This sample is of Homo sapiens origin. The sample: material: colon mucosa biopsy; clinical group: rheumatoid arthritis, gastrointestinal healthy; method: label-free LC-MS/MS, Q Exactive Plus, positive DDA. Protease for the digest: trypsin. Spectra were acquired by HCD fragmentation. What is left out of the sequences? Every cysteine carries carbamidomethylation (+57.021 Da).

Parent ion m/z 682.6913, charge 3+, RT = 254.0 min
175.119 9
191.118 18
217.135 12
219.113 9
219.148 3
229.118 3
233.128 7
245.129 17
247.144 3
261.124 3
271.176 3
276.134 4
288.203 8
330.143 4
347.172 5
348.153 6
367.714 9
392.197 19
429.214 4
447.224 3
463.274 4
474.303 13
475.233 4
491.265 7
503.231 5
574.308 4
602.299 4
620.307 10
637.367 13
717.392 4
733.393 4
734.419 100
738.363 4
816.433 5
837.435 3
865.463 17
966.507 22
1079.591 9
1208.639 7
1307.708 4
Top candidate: AFQPFFVELTMPYSVIR via the M+1 peak
Chance of being right: 90%
Mods: none | Molecular formula: C99H145N21O24S | Calculated mass: 2044.0492 Da | Matched intensity: 93% | Backbone bonds with an ion: 12 of 16 | Observed mass: 2045.052 Da (M+1 peak) | Order not fixed by the main ion series: A1-F2, P4-F6, S14-V15
Peaks accounted for:
ion	m/z
y1	175.119
a2	191.118
internal PF-CO	217.135
b2	219.113
internal FV-CO	219.148
internal VE	229.118
internal PY-CO	233.128
internal PF	245.129
internal FV	247.144
internal PY	261.124
y2-NH3	271.176
internal FQ	276.134
y2	288.203
b3-NH3	330.143
b3	347.172
internal PYS	348.153
y6^2+	367.714
internal PFF	392.197
internal PYSV	447.224
y4	474.303
internal PFFV	491.265
internal PFFVE	620.307
y5	637.367
y6-NH3	717.392
internal PFFVEL	733.393
y6	734.419
b6	738.363
b7	837.435
y7	865.463
y8	966.507
y9	1079.591
y10	1208.639
y11	1307.708